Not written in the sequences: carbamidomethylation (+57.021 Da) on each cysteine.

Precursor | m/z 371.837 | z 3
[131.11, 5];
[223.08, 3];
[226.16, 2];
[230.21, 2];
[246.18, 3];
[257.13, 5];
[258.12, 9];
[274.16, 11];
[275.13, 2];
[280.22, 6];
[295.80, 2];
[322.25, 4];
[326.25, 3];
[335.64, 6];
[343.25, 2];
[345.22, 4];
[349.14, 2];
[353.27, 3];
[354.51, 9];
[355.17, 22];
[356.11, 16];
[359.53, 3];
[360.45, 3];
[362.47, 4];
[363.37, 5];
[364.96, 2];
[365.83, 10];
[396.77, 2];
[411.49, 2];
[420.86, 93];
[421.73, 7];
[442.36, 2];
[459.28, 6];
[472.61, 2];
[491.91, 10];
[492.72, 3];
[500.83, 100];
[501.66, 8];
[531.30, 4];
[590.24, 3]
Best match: LCSYMHFR
Chance of being right: 0.99
PTMs: only the fixed ones
Elemental formula: C49H72N14O12S2
Intensity explained: 63%
Backbone bonds with an ion: 5 of 7
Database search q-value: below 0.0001
Peak identities: a(2) = 246.18; b(2) = 274.16; y(4)^2+ = 295.80; y(2) = 322.25; precursor-18^3+ = 365.83; b(6)^2+ = 396.77; y(6)^2+ = 420.86; y(3) = 459.28; y(7)-18^2+ = 491.91; y(7)^2+ = 500.83; y(4) = 590.24

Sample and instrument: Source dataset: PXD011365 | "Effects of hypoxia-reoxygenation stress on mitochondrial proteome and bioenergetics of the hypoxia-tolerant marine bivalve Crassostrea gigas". The material is from Magallana gigas. Conditions of this sample: material: gill mitochondria; extract: phosphoprotein-enriched mitochondrial proteins. Protein cleavage by trypsin. The fragment scans are low resolution (about ±0.5 m/z).